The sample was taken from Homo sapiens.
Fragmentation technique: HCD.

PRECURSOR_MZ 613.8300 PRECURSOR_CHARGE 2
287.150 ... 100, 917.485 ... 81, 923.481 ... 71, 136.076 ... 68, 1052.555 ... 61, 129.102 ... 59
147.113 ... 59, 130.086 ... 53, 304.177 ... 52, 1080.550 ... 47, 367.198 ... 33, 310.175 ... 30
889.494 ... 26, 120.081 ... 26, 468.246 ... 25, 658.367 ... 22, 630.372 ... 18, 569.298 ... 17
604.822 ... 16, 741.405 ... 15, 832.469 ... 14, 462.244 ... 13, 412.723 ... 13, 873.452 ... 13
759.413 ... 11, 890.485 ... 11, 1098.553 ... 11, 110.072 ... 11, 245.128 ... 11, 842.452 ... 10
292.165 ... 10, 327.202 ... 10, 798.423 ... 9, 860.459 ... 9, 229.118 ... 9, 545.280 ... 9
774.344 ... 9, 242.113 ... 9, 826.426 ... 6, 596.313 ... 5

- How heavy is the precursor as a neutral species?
  1225.645 Da. Working: subtract the proton mass 1.00728 from the m/z, then multiply by 2.

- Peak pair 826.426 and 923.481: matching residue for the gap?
  Gap of 97.055 observed, consistent with residue mass 97.053 for proline (P).

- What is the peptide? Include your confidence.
  1. FRPSGITTGYK, probability 0.99

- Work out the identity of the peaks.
  y1 = 147.113, y2 = 310.175, y3 = 367.198, y4 = 468.246, y5 = 569.298, y8 = 826.426, y9 = 923.481, y9++ = 462.244, b2 = 304.177, b5 = 545.280, b6 = 658.367, b7 = 759.413, b8 = 860.459, b9 = 917.485, b10 = 1080.550, y1-H2O = 129.102, y1-NH3 = 130.086, y2-H2O = 292.165, b2-NH3 = 287.150, b7-H2O = 741.405, b8-H2O = 842.452, a6 = 630.372, a8 = 832.469, a9 = 889.494, a10 = 1052.555, p-H2O++ = 604.822, int. PSG = 242.113, Imm-F = 120.081, Imm-Y = 136.076

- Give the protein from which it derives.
  Beta-1,4-galactosyltransferase 7 (B4GALT7, Q9UBV7), residues 243 to 253.

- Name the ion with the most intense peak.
  It is b2-NH3 at m/z 287.150: the first 2 residues (FR), charge 1+ after loss of ammonia.